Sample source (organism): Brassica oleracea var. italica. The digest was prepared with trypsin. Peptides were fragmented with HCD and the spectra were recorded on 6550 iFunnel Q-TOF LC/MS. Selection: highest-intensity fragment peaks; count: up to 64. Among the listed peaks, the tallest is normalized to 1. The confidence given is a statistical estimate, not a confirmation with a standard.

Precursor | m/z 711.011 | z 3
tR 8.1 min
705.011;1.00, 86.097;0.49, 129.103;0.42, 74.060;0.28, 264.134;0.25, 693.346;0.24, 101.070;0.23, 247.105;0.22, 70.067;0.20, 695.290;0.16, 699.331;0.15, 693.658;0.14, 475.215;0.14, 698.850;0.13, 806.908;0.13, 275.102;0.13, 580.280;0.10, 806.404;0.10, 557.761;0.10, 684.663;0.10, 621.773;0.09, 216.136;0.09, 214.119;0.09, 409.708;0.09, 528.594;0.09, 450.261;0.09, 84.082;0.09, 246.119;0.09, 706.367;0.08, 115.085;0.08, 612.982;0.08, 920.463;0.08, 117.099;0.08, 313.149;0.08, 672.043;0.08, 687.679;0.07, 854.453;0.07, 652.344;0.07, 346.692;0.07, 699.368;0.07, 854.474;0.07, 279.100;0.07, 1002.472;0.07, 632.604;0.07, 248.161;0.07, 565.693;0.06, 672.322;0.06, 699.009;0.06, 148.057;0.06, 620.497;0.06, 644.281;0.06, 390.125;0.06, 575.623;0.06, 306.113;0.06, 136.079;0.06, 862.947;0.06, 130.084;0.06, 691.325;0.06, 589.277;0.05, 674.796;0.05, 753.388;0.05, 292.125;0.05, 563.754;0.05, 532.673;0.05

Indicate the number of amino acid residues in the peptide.
Its length is 19 residues.

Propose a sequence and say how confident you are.
QYDISKPQDTTTTTTTTTK
Posterior probability: 99%
Not ruled out: nothing close

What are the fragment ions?
70.067	immonium P
74.060	y1^2
84.082	immonium K-17
86.097	immonium L/I
101.070	a1
129.103	y1-18
130.084	y1-17
216.136	int SK
248.161	y2
264.134	a2
275.102	b2-17
279.100	int YD
292.125	b2
390.125	b3-17
450.261	y4
652.344	y6
698.850	y13^2
705.011	p-18^3
753.388	y7
806.404	y15^2
806.908	y15^2 iso1
854.453	y8
862.947	y16^2
920.463	y17^2